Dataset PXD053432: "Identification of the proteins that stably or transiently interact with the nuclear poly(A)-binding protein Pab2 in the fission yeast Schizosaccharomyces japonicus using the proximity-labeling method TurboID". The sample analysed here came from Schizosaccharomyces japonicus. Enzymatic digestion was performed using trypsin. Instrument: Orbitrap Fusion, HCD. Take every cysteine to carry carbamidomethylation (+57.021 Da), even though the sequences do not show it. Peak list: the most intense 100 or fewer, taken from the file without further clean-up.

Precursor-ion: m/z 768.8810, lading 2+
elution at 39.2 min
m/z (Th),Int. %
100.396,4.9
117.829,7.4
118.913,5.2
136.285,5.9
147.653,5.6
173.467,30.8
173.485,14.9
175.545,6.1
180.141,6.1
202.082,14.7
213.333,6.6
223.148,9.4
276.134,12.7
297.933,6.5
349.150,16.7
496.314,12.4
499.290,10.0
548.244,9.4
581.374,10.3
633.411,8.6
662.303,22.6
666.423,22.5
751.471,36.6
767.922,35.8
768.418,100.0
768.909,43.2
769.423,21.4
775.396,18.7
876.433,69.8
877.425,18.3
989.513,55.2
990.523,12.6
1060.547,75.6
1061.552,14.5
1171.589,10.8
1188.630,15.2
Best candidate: SNFQALTIDEAEAK
How sure: firm
PTMs: none; Monoisotopic mass: 1535.7468 Da; Bond coverage: 7 of 13; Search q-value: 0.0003; Protein's organism: Schizosaccharomyces japonicus
Peaks accounted for: [(662.303, "y6"), (775.396, "y7"), (876.433, "y8"), (989.513, "y9"), (1060.547, "y10"), (1188.630, "y11"), (202.082, "b2"), (349.150, "b3"), (548.244, "b5"), (1171.589, "y11-17"), (276.134, "int FQ"), (990.523, "y9 isotope"), (1061.552, "y10 isotope")]